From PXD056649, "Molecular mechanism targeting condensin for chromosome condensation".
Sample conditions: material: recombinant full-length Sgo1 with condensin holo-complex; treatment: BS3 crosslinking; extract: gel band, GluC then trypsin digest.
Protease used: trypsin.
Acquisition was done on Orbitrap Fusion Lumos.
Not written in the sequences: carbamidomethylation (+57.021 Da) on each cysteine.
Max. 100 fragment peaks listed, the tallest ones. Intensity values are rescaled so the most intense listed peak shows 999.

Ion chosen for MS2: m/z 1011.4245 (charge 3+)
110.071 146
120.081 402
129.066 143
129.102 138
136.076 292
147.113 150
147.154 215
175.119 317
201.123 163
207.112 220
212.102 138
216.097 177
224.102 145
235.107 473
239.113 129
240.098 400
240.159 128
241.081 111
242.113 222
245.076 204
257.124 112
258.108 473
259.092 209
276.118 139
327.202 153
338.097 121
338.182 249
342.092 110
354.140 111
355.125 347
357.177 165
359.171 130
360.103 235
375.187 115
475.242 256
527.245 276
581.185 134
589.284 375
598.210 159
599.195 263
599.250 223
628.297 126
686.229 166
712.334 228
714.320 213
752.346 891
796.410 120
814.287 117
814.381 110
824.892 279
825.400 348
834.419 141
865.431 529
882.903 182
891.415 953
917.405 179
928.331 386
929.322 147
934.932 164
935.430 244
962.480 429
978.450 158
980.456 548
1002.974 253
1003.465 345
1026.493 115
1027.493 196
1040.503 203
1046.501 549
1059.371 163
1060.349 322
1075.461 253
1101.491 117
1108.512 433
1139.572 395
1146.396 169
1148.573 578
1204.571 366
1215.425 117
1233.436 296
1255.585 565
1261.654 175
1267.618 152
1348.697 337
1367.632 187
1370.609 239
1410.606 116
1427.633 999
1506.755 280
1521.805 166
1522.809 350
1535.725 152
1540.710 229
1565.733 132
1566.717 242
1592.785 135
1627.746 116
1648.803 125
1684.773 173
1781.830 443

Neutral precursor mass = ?
The m/z less the proton mass (1.00728), all multiplied by 3, is 3031.252 Da.

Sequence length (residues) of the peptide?
A total of 26 residues.

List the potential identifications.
{"QQDEDSENMSSPGSIGDFQDIYNHYR": "99%"}

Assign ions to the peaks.
110.071 is imm H; 120.081 is imm F; 136.076 is imm Y; 175.119 is y1; 201.123 is int. SI; 224.102 is int. SPG-18; 239.113 is b2-18; 240.098 is b2-17; 242.113 is int. SPG; 245.076 is int. DE; 257.124 is b2; 338.182 is y2; 342.092 is int. DED-18; 354.140 is b3-18; 355.125 is b3-17; 357.177 is int. QDI; 360.103 is int. DED; 475.242 is y3; 527.245 is int. PGSIGD; 589.284 is y4; 598.210 is b5-18; 599.195 is b5-17; 628.297 is y9^2+; 686.229 is b6-17; 714.320 is y11^2+; 752.346 is y5; 814.287 is b7-18; 814.381 is y13^2+; 865.431 is y6; 882.903 is y15-17^2+; 891.415 is y15^2+; 928.331 is b8-18; 934.932 is y16^2+; 935.430 is y16^2+ M+1; 978.450 is y17^2+; 980.456 is y7; 1059.371 is b9-18; 1060.349 is b9-17; 1108.512 is y8; 1146.396 is b10-18; 1233.436 is b11-18; 1255.585 is y9; 1370.609 is y10; 1410.606 is y11-17; 1427.633 is y11; 1540.710 is y12; 1627.746 is y13; 1684.773 is y14; 1781.830 is y15